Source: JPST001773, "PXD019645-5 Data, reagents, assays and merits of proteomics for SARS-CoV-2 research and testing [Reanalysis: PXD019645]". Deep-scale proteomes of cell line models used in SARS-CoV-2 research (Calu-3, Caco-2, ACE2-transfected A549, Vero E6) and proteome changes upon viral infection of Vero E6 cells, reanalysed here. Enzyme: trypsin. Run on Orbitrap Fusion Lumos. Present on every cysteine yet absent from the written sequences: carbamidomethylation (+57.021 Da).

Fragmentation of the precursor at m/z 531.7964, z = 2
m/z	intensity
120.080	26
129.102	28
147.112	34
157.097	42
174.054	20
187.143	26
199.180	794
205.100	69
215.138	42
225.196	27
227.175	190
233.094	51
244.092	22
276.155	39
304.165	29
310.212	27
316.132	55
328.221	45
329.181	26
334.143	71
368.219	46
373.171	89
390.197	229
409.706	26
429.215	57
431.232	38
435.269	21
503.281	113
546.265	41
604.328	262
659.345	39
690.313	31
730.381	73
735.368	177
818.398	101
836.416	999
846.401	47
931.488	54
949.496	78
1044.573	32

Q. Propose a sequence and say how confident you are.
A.
#1 LITMTINEK | 0.99

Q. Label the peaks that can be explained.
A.
- y_7, 836.416
- a_2, 199.180
- y_5, 604.328
- y_3, 390.197
- b_2, 227.175
- y_6, 735.368
- y_4, 503.281
- y_7-H2O, 818.398
- y_3-NH3, 373.171
- y_8, 949.496
- TMT internal, 334.143
- TM-CO internal, 205.100
- TMT-H2O internal, 316.132
- y_8-H2O, 931.488
- TM internal, 233.094
- b_3, 328.221
- IT internal, 215.138
- y_2, 276.155
- y_1, 147.112
- y_1-H2O, 129.102
- b_3-H2O, 310.212
- y_7-H2O(2+), 409.706
- TIN internal, 329.181
- IT-CO internal, 187.143
- NE internal, 244.092

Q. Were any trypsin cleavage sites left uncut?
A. None.